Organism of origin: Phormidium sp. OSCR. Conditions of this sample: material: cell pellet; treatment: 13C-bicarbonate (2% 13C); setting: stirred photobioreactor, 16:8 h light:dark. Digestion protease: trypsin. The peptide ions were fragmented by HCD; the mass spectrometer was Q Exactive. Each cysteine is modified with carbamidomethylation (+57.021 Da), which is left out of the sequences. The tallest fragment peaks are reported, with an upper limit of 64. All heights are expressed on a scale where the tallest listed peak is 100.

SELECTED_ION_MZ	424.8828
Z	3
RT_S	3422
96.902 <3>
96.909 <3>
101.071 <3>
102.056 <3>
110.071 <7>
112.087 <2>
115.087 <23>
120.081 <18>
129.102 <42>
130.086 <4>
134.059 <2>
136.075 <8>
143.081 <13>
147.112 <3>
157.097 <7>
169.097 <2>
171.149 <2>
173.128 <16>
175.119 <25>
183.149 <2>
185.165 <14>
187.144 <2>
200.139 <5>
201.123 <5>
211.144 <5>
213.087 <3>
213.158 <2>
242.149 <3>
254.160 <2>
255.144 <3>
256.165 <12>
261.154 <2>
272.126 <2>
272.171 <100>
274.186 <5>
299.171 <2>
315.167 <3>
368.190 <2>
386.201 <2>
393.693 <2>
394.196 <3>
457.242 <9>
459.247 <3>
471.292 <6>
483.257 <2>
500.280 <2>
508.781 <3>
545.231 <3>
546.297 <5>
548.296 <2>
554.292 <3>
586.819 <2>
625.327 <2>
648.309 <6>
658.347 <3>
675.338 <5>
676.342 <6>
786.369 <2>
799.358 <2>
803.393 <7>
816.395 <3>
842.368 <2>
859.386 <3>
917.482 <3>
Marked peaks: 175.119 [y1 +R] | 272.171 [y2 +P] | 648.309 [y5 +NFD] | 816.395 [y7 +PA] | 143.081 [b2 +AA] | 457.242 [b5 +AKD] | 554.292 [b6 +P] | 625.327 [b7 +A] | 254.160 [y2-H2O] | 255.144 [y2-NH3] | 115.087 [a2] | 169.097 [internal PA] | 200.139 [internal AK] | 213.087 [internal DP] | 315.167 [internal AKD] | 386.201 [internal AAKD] | 545.231 [internal PANFD] | 112.087 [imm R-NH3] | 120.081 [imm F]
Peptide: AAAKDPANFDPR (prob. 99%)
Modifications: none
Elemental formula: C55H85N17O18
Precursor mass error: +0.6 ppm
Bonds covered: 6 of 11
Order not shown by the fragments: A3-D5, N8-D10